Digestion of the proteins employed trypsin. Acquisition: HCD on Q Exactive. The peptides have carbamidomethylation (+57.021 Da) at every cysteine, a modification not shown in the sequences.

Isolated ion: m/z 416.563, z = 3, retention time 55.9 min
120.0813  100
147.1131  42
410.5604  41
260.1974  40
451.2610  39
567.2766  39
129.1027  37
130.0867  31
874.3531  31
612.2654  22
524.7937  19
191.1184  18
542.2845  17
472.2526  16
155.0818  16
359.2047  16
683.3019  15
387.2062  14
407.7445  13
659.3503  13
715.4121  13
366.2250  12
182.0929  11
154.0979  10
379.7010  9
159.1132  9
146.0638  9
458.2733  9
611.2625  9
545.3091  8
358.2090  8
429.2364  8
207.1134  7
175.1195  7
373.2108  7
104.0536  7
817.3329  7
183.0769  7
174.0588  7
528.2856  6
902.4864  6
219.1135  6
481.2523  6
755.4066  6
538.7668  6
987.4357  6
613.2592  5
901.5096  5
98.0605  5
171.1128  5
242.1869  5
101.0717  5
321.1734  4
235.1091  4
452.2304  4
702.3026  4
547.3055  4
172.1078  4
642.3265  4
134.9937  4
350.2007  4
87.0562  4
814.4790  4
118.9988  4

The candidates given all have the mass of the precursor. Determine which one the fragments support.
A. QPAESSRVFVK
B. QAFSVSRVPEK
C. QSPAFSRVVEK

B fits best. Series b and y, matched ions: 1 for A, 9 for B and 1 for C.

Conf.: secure, 99%
Fragment annotation:
147.1131,y1
373.2108,y3
715.4121,y6
358.2090,y6^2+
814.4790,y7
407.7445,y7^2+
901.5096,y8
451.2610,y8^2+
524.7937,y9^2+
350.2007,y9^3+
129.1027,y1-18
130.0867,y1-17
182.0929,b2-18
183.0769,b2-17
379.7010,b7-18^2+
429.2364,b8-18^2+
542.2845,b10-18^2+
101.0717,a1
172.1078,a2
410.5604,p-18^3+
191.1184,int(AF-28)
207.1134,int(FS-28)
219.1135,int(AF)
235.1091,int(FS)
120.0813,F immonium